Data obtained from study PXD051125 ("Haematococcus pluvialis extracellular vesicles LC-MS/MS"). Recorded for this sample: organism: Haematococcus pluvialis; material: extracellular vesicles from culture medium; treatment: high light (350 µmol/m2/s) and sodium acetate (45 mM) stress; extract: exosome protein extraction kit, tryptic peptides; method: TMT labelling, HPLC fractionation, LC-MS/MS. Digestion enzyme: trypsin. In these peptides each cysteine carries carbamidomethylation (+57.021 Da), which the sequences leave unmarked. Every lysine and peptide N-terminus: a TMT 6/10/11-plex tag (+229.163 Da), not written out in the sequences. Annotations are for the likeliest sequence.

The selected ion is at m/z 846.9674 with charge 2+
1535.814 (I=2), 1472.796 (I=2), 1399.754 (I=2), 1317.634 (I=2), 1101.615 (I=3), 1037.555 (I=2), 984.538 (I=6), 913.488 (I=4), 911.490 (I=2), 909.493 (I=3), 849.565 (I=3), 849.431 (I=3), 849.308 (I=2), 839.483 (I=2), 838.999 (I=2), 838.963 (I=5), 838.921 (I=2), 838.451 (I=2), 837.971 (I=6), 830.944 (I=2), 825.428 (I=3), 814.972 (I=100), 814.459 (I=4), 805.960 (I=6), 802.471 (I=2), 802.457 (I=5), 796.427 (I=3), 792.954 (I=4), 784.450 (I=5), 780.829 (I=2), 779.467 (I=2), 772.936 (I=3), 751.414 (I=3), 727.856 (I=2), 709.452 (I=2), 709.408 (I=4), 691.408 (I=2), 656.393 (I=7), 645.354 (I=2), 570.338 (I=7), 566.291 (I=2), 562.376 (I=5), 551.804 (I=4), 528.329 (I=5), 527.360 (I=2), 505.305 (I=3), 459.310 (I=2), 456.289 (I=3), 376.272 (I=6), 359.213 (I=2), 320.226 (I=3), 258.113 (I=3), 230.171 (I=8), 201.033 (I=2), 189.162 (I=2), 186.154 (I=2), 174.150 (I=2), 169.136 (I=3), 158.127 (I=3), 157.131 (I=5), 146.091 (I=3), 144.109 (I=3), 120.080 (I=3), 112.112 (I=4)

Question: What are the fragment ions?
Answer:
- y1+, 376.272
- y3+, 562.376
- y4+, 709.408
- y6+, 909.493
- y7+, 1037.555
- b3+, 528.329
- b4+, 656.393
- b5+, 784.450
- b6+, 913.488
- b7+, 984.538
- y4-H2O+, 691.408
- y8-CH4SO+, 1101.615
- precursor-CH4SO++, 814.972
- precursor-H2O++, 837.971
- precursor-NH3++, 838.451
- tag ion, 230.171

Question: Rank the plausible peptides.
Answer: NLAQQEAM[Oxidation]SVK
Assignment confidence: near certain

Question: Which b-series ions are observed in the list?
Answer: b3, b4, b5, b6 and b7.

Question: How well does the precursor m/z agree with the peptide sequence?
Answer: The error is -4.7 ppm relative to the theoretical m/z of 846.9714.

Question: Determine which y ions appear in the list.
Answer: y1, y3, y4, y6 and y7.

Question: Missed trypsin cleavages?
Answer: Zero missed sites.